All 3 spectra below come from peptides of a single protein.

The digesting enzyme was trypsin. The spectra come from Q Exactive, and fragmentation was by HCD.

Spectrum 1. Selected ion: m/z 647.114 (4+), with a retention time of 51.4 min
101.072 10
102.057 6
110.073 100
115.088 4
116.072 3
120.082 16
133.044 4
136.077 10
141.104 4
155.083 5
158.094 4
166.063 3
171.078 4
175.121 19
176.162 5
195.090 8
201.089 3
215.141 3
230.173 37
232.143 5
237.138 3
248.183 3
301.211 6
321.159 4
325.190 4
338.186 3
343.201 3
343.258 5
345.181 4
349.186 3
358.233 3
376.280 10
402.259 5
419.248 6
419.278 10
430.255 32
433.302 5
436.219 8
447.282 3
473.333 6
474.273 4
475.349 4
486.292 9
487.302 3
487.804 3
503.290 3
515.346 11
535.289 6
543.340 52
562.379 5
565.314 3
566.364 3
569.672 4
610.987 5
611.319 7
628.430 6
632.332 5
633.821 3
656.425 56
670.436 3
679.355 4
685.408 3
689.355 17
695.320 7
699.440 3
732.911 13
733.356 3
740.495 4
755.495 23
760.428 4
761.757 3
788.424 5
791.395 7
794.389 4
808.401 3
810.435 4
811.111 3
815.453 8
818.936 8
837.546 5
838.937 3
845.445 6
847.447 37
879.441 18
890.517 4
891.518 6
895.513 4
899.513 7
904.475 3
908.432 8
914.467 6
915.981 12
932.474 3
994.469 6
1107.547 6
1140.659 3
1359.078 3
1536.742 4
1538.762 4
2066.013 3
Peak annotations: 175.121 (y1+) | 338.186 (y2+) | 565.314 (y4+) | 679.355 (y5+) | 808.401 (y6+) | 879.441 (y7+) | 994.469 (y8+) | 1107.547 (y9+) | 732.911 (y10++) | 818.936 (y12++) | 847.447 (y13++) | 915.981 (y14++) | 610.987 (y14+++) | 301.211 (b1+) | 430.255 (b2+) | 543.340 (b3+) | 656.425 (b4+) | 755.495 (b5+) | 569.672 (b12+++) | 158.094 (y1-NH3+) | 321.159 (y2-NH3+) | 419.248 (y3-H2O+) | 838.937 (y13-NH3++) | 402.259 (a2+) | 515.346 (a3+) | 628.430 (a4+) | 195.090 (internal HG) | 201.089 (internal AE) | 237.138 (internal VH) | 101.072 (imm. Q) | 102.057 (imm. E) | 110.073 (imm. H) | 136.077 (imm. Y) | 230.173 (tag ion) | 611.319 (y14+++ 13C)
Sequence: [TMT6plex]-AELLVHGGDK[TMT6plex]LDAENQVYR
Match confidence: 99%
Not ruled out: -
Likely co-fragmented peptide: [TMT6plex]-LC[Carbamidomethyl]EGVGSVNVC[Carbamidomethyl]VSSSR (3+, m/z 647.00): 349.186 (y3+) | 436.219 (y4+) | 503.290 (b2+) | 535.289 (y5+) | 632.332 (b3+) | 689.355 (b4+) | 695.320 (y6+) | 788.424 (b5+) | 794.389 (y7+) | 845.445 (b6+) | 908.432 (y8+) | 932.474 (b7+)

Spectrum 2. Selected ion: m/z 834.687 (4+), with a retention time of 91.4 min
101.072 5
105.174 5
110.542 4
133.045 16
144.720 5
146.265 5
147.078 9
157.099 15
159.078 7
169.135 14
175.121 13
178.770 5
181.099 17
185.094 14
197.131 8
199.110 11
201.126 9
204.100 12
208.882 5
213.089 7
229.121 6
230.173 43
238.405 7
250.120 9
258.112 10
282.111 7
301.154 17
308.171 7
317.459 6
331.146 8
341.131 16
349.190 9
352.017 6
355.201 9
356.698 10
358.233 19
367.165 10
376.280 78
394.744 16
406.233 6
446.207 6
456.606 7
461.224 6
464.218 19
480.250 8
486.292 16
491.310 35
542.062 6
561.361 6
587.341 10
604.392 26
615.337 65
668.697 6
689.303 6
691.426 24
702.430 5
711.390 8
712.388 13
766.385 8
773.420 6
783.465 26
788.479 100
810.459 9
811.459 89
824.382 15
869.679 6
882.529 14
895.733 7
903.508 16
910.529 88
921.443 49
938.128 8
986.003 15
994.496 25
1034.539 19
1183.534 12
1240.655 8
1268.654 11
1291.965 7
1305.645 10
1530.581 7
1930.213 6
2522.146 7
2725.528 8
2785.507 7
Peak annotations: 376.280 (y1+) | 491.310 (y2+) | 604.392 (y3+) | 691.426 (y4+) | 788.479 (y5+) | 394.744 (y5++) | 903.508 (y6+) | 986.003 (y17++) | 358.233 (b1+) | 486.292 (b2+) | 615.337 (b3+) | 712.388 (b4+) | 811.459 (b5+) | 910.529 (b6+) | 1268.654 (b9+) | 587.341 (a3+) | 783.465 (a5+) | 882.529 (a6+) | 157.099 (internal PS-CO) | 159.078 (internal SA) | 169.135 (internal PV-CO) | 181.099 (internal PT-H2O) | 185.094 (internal PS) | 197.131 (internal PV) | 199.110 (internal PT) | 201.126 (internal LS) | 213.089 (internal DP) | 229.121 (internal DL) | 258.112 (internal QE) | 349.190 (internal PPPG) | 367.165 (internal PPGD) | 464.218 (internal PPPGD) | 480.250 (internal PPGDL) | 101.072 (imm. Q) | 133.045 (imm. C(cam)) | 230.173 (tag ion)
Sequence: [TMT6plex]-QQEPVVPTC[Carbamidomethyl]PPPGDLSAADLMDPSLDK[TMT6plex]
Match confidence: 99%
Not ruled out: -

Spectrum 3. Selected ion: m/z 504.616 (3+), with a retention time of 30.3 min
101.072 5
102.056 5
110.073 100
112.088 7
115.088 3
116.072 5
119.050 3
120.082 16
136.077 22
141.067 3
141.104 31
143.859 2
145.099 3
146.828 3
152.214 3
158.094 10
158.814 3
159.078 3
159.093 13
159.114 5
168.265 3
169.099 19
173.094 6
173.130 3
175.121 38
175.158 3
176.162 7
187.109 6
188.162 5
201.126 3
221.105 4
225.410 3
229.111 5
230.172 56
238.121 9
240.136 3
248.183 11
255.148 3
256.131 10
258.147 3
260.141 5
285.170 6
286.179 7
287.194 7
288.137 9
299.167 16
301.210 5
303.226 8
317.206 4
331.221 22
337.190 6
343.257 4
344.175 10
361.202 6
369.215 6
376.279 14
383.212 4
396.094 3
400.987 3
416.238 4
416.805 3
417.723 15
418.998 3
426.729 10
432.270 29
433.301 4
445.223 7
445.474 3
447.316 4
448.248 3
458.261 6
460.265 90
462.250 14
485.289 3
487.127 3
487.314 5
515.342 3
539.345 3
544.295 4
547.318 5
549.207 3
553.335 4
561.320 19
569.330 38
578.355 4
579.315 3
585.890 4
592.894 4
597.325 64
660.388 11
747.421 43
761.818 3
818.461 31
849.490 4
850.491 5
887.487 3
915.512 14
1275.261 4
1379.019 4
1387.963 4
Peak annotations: 175.121 (y1+) | 361.202 (y2+) | 462.250 (y3+) | 561.320 (y4+) | 660.388 (y5+) | 747.421 (y6+) | 818.461 (y7+) | 915.512 (y8+) | 458.261 (y8++) | 331.221 (b1+) | 460.265 (b2+) | 597.325 (b3+) | 299.167 (b3++) | 383.212 (b5++) | 426.729 (b6++) | 158.094 (y1-NH3+) | 344.175 (y2-NH3+) | 445.223 (y3-NH3+) | 544.295 (y4-NH3+) | 579.315 (b3-H2O+) | 417.723 (b6-H2O++) | 303.226 (a1+) | 432.270 (a2+) | 569.330 (a3+) | 141.067 (internal AS-H2O) | 141.104 (internal PA-CO) | 159.078 (internal AS) | 159.114 (internal SV-CO) | 169.099 (internal PA) | 173.130 (internal VT-CO) | 187.109 (internal SV) | 201.126 (internal VT) | 238.121 (internal PAS-H2O) | 240.136 (internal ASV-H2O) | 256.131 (internal PAS) | 258.147 (internal ASV) | 260.141 (internal TW-CO) | 286.179 (internal SVV) | 288.137 (internal TW) | 102.056 (imm. E) | 110.073 (imm. H) | 112.088 (imm. R-NH3) | 159.093 (imm. W) | 230.172 (tag ion)
Sequence: [TMT6plex]-TEHPASVVTWR
Match confidence: 99%
Not ruled out: -

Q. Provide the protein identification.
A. Obscurin (Obscn, A2AAJ9, Mus musculus).